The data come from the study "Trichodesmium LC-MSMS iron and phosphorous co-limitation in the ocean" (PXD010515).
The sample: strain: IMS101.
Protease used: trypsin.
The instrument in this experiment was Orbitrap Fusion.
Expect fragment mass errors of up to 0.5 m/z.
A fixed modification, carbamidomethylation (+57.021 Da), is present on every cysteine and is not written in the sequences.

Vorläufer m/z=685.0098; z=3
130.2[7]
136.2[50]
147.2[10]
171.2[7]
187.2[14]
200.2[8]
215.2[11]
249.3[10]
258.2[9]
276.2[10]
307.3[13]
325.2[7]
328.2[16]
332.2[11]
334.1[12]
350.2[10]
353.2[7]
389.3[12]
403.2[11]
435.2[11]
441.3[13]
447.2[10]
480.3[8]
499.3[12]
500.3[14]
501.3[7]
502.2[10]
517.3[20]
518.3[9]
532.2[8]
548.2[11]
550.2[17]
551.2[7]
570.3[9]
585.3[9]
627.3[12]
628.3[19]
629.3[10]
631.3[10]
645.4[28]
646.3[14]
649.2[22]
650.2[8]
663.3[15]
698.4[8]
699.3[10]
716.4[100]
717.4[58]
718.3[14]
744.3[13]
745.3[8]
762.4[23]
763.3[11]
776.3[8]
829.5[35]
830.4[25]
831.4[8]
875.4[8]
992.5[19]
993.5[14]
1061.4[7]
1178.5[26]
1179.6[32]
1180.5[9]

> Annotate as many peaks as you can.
{"147.2": "y1 +K", "276.2": "y2 +E", "389.3": "y3 +L", "517.3": "y4 +Q", "645.4": "y5 +Q", "716.4": "y6 +A", "829.5": "y7 +I", "992.5": "y8 +Y", "1178.5": "y10 +GE", "776.3": "y13^2+ +M(ox)LI", "215.2": "b2 +VD", "502.2": "b5 +TDA", "649.2": "b6 +M(ox)", "325.2": "b6^2+", "762.4": "b7 +L", "875.4": "b8 +I", "1061.4": "b10 +GE", "499.3": "y4-H2O", "500.3": "y4-NH3", "627.3": "y5-H2O", "628.3": "y5-NH3", "698.4": "y6-H2O", "699.3": "y6-NH3", "631.3": "b6-H2O", "744.3": "b7-H2O", "187.2": "a2", "403.2": "a4", "136.2": "imm(Y)", "518.3": "y4 isotope", "629.3": "y5-NH3 isotope", "650.2": "b6 isotope", "717.4": "y6 isotope", "745.3": "b7-H2O isotope", "763.3": "b7 isotope", "993.5": "y8 isotope"}

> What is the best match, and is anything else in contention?
* VDTDAM(ox)LIGEYIAQQLEK [99%]